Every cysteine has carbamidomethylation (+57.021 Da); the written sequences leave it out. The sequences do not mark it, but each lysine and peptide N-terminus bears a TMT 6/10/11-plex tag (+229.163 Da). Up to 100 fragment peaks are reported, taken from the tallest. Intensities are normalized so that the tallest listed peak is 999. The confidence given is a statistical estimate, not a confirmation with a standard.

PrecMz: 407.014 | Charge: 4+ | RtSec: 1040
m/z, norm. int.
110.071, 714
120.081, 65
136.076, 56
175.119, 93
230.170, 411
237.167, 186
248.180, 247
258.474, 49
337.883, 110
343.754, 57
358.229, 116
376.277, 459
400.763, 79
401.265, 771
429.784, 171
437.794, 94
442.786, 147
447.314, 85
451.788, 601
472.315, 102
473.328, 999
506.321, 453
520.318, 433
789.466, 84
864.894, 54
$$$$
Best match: VKN[+0.9840]THIPK
Estimated probability: 98%
Mods: deamidation on N3
Chemical formula: C66[13C]12H132N15[15N]3O18
Theoretical neutral mass: 1624.0281 Da
Bonds covered: 6 of 7
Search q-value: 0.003
From protein: Inactive serine protease 35 (PRSS35, Q8N3Z0)
Protein's organism: Homo sapiens
Neutral mass: 1624.027 Da
Ions assigned: 473.328 y2; 401.265 b3^2; 110.071 H immonium; 451.788 b4^2; 376.277 y1; 520.318 b5^2; 230.170 whole tag; 237.167 y2^2; 442.786 b4-18^2; 343.754 b2^2

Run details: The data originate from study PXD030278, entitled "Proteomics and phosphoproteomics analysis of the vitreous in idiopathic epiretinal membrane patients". Taxonomy: Homo sapiens. Recorded for this sample: material: vitreous humor. The peptides come from proteins digested with trypsin. Acquisition: HCD on Orbitrap Exploris 480.